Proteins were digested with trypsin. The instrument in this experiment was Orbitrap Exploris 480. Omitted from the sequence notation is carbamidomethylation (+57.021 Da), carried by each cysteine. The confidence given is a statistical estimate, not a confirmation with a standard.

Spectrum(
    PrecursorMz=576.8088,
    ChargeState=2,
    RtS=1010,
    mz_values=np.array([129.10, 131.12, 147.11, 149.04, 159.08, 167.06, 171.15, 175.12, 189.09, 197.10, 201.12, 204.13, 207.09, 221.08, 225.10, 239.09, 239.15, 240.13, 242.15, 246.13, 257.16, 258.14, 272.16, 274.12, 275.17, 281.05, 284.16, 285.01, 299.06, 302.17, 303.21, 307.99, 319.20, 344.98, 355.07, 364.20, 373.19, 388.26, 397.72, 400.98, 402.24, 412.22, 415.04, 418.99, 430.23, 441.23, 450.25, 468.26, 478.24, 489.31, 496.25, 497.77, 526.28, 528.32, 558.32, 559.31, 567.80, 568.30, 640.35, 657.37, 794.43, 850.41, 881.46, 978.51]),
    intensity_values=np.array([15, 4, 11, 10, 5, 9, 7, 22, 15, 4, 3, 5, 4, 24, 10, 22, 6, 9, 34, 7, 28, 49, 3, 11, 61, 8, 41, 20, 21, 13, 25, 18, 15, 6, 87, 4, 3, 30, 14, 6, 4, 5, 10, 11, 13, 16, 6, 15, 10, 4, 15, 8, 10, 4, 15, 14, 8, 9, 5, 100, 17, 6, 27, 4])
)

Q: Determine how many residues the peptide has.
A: It contains 10 residues.

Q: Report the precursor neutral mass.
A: 1151.603 Da, where the mass equals 2 times (m/z − 1.00728).

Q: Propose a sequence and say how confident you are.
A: {"TGISHPQEKR": 0.99}

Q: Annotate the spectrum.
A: 175.12 = y1 +R | 303.21 = y2 +K | 657.37 = y5 +PQE | 794.43 = y6 +H | 397.72 = y6^2 | 881.46 = y7 +S | 441.23 = y7^2 | 497.77 = y8^2 +I | 526.28 = y9^2 +G | 159.08 = b2 +TG | 272.16 = b3 +I | 496.25 = b5 +SH | 850.41 = b8 +PQE | 640.35 = y5-NH3 | 478.24 = b5-H2O | 468.26 = a5 | 567.80 = precursor-H2O^2 | 568.30 = precursor-NH3^2 | 240.13 = internal GIS-H2O | 258.14 = internal GIS

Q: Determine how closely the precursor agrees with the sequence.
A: The error is -1.4 ppm relative to the theoretical m/z of 576.8096.

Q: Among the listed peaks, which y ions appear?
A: y1, y2, y5, y6, y7, y8 and y9.

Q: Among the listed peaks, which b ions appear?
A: b2, b3, b5 and b8.

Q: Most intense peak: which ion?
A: m/z 657.37 is assigned as y5, that is, the last 5 residues (PQEKR), charge 1+.